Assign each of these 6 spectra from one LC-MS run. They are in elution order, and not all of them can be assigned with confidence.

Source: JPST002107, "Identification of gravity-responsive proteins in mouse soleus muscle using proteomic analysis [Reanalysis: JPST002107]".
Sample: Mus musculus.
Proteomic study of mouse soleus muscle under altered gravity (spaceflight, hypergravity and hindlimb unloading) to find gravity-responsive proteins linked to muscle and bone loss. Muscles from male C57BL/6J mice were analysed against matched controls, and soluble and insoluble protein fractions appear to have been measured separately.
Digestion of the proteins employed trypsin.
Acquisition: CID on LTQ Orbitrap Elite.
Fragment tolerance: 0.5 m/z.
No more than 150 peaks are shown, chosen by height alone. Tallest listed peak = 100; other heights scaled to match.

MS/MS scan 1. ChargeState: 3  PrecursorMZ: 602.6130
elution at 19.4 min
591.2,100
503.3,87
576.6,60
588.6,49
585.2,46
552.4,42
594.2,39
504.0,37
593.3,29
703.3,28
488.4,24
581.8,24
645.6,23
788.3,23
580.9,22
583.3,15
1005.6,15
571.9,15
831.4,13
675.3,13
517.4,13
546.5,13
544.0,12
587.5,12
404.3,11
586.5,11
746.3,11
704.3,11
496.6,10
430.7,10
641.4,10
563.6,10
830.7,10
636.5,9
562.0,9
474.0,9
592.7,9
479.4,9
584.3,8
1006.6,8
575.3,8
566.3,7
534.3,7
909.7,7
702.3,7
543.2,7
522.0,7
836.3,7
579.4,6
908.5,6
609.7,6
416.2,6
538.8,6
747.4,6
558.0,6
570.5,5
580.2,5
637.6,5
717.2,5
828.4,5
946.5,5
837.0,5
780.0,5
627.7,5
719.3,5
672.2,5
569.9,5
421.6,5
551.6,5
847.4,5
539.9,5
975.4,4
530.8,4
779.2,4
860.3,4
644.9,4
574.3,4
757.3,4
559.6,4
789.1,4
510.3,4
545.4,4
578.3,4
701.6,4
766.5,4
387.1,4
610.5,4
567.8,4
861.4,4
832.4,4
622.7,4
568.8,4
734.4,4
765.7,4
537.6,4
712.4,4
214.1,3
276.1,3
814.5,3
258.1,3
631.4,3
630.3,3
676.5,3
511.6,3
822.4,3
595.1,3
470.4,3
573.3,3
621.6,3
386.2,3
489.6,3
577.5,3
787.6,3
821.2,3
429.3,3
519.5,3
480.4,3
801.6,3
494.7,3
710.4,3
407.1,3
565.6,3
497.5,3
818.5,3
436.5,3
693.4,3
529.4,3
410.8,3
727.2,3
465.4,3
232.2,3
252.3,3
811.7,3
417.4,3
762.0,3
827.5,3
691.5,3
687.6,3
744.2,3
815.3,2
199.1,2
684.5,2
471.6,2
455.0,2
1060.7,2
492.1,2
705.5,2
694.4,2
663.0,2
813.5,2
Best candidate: (cam)-SSSRAEANDQDAIQEK [0.65] / anything else [0.35]
Interpreted peaks: y5 at 588.6, b10^2 at 552.4, y6 at 703.3, b9^2 at 488.4, b12^2 at 645.6, y14^2 at 788.3, y7 at 831.4, b6 at 675.3, y4 at 517.4, b5 at 546.5, y3 at 404.3, b7 at 746.3, y6 M+1 at 704.3, b8^2 at 430.7, b15^2 at 830.7, b12-H2O^2 at 636.5, y8^2 at 474.0, b9-H2O^2 at 479.4, b7 M+1 at 747.4, y8 at 946.5, b9 at 975.4, y7 M+1 at 832.4, b2 at 232.2

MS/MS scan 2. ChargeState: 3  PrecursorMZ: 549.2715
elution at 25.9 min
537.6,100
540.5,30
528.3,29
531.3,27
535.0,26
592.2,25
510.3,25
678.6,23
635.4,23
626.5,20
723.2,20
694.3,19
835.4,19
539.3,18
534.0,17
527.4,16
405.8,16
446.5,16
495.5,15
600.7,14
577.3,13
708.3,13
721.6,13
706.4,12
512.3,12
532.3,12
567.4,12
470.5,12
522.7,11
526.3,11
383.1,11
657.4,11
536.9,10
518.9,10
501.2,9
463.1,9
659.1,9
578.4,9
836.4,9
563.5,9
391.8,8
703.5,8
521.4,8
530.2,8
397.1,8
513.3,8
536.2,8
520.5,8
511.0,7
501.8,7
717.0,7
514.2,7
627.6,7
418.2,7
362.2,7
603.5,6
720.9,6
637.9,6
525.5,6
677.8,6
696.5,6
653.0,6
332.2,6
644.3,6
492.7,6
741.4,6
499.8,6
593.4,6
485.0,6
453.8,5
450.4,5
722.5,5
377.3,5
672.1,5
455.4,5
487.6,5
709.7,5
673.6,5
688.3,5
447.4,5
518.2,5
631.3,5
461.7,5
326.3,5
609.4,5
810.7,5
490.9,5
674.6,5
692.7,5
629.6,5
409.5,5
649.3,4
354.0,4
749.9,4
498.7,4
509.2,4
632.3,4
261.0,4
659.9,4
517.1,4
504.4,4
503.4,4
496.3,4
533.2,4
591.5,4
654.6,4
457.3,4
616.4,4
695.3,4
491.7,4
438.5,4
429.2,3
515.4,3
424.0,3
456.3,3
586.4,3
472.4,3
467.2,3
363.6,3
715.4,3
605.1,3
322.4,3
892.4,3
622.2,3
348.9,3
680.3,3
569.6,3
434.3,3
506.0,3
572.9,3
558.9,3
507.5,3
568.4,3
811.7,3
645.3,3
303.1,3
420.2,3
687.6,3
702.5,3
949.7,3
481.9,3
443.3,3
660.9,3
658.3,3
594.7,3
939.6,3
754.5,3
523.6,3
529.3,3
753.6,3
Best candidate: SIMSYNGGAVMAMKGK via the M+1 peak [0.75] / anything else [0.25]
Interpreted peaks: y14^2 at 723.2, y8 at 835.4, b8^2 at 405.8, b14^2 at 721.6, y13^2 or b13^2 at 657.4, y4 at 463.1, y8 M+1 at 836.4

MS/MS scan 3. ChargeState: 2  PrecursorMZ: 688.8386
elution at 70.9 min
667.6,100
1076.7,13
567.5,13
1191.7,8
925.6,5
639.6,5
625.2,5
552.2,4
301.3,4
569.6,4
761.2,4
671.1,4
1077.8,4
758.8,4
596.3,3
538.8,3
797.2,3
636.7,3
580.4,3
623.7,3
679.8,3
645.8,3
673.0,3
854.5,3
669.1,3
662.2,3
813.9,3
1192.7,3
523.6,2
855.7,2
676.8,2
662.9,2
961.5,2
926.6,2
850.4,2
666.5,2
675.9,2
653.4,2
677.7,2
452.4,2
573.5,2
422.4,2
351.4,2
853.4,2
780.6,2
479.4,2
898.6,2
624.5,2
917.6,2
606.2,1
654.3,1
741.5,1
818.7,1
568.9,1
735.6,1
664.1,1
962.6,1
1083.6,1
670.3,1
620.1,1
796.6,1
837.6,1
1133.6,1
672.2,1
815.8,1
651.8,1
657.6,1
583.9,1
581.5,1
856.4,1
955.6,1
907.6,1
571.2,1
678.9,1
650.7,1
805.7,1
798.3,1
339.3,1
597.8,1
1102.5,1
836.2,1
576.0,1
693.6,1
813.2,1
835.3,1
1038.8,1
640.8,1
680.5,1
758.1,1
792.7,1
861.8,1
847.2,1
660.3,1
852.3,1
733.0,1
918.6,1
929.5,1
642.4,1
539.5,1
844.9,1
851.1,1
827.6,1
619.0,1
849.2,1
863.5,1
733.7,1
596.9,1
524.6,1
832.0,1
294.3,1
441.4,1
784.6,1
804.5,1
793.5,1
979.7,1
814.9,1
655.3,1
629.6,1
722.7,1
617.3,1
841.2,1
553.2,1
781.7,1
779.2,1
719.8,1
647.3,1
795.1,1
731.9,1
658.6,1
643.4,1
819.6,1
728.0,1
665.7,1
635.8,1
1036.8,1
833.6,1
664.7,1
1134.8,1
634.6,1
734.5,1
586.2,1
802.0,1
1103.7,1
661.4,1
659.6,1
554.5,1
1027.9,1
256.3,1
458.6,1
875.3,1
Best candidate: no confident match

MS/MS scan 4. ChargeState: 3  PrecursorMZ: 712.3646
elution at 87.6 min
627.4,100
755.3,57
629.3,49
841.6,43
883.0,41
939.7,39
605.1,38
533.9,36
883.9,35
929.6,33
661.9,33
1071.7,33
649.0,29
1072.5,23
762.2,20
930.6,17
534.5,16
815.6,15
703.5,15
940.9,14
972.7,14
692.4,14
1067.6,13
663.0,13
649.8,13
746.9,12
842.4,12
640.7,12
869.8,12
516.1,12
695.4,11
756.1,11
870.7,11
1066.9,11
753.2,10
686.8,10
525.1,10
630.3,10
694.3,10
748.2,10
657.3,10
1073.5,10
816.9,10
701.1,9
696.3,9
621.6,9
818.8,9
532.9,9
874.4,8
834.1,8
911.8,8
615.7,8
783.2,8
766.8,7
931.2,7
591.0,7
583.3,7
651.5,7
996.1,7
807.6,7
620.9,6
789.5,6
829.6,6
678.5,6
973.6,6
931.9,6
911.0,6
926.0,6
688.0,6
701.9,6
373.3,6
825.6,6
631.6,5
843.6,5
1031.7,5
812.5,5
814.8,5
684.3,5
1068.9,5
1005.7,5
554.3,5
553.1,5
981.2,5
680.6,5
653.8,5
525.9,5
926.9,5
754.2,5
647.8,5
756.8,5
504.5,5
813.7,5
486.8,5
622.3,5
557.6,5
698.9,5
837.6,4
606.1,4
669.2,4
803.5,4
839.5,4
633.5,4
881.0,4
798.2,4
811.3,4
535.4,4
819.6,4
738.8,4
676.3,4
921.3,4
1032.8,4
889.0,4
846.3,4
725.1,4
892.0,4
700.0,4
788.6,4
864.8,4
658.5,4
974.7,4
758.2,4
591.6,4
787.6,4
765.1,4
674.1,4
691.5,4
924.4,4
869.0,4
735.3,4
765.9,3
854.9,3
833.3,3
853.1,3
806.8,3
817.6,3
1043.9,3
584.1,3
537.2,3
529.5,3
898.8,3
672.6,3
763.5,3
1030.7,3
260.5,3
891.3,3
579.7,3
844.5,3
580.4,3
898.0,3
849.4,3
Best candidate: (carb)-TVPTGDLALRPGTVSGYEMK [0.40] / TVPTGDLALRPGTVSGYEMK(carb) [0.15] / anything else [0.45]
Interpreted peaks (first sequence): y5 at 627.4, b15^2 at 755.3, b18^2 at 929.6, b13^2 at 661.9, b10^2 at 534.5, b10 at 1067.6, y15^2 at 818.8

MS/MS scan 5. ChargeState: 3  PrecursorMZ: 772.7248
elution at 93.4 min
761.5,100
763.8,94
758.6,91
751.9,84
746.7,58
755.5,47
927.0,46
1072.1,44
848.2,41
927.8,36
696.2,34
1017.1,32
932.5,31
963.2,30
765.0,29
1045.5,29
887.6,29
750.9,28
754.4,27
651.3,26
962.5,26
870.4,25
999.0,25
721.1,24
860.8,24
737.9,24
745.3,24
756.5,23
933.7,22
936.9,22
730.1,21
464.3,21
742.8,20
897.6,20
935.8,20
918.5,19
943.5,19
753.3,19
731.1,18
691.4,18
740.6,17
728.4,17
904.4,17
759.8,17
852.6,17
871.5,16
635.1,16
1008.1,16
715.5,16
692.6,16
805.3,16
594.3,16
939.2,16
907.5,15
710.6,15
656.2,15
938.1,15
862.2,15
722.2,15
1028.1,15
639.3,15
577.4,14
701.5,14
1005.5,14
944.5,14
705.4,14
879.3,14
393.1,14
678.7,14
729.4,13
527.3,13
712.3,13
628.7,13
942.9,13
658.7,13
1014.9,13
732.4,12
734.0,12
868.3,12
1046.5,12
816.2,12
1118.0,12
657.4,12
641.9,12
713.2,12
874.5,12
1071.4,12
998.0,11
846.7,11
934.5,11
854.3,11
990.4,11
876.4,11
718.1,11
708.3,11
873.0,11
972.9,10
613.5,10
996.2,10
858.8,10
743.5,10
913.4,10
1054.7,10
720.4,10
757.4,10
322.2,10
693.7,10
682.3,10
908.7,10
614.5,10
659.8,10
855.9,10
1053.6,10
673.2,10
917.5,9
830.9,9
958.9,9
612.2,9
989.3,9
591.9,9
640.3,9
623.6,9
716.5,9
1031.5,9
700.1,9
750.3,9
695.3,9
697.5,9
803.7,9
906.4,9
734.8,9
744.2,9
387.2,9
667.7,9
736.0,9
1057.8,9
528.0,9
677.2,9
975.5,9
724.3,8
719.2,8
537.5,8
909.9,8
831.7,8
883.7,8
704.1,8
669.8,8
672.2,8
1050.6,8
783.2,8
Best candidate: (carb)-LQEEIQLREEAENNLAAFR [0.85] / anything else [0.15]
Interpreted peaks: b15^2 at 927.0, y15^2 at 887.6, y4 at 464.3, y6 at 691.4, y7 at 805.3, y12^2 at 710.6, b5 or b10^2 at 656.2, y5 at 577.4, y9 at 1005.5, y3 at 393.1, y2 at 322.2, b8 at 1053.6, y17-H2O^3 at 672.2

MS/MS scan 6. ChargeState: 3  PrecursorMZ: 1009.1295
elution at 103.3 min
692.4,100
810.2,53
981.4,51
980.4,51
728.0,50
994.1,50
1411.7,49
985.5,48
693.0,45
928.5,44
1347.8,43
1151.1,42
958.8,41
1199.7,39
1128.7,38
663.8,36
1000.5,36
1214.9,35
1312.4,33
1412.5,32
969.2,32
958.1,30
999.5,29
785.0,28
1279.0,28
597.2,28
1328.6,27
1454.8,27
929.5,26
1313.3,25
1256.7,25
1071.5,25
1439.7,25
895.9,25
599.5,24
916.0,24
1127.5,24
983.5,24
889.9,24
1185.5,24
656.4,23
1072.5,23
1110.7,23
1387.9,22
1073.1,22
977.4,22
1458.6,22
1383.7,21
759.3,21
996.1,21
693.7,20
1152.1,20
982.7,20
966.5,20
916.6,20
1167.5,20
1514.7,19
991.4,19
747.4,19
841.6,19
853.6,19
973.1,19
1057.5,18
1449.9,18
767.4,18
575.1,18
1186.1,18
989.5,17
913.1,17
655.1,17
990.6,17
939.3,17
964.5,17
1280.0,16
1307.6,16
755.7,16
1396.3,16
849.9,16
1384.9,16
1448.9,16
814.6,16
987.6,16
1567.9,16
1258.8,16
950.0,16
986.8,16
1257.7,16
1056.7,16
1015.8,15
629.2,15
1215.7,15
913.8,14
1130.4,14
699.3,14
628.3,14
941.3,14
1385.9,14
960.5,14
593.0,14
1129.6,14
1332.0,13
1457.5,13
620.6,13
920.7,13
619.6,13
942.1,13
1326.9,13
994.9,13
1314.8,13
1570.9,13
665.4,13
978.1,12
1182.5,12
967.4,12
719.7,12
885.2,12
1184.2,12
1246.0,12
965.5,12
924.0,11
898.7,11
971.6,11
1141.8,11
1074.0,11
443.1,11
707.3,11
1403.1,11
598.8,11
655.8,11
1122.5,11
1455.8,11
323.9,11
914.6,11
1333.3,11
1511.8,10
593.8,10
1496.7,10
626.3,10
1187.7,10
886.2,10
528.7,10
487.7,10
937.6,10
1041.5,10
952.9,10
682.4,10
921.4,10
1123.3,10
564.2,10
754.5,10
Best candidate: LTGTKYGC(cam)GGGDC(cam)GAC(cam)TVMISRYDPISK via the M+1 peak [0.60] / anything else [0.40]
Interpreted peaks: b15^2 at 728.0, b14^2 at 693.0, b27^2 at 1439.7, b12 at 1167.5, b26^2 at 1396.3, y18^2 at 1015.8, y24^2 at 1326.9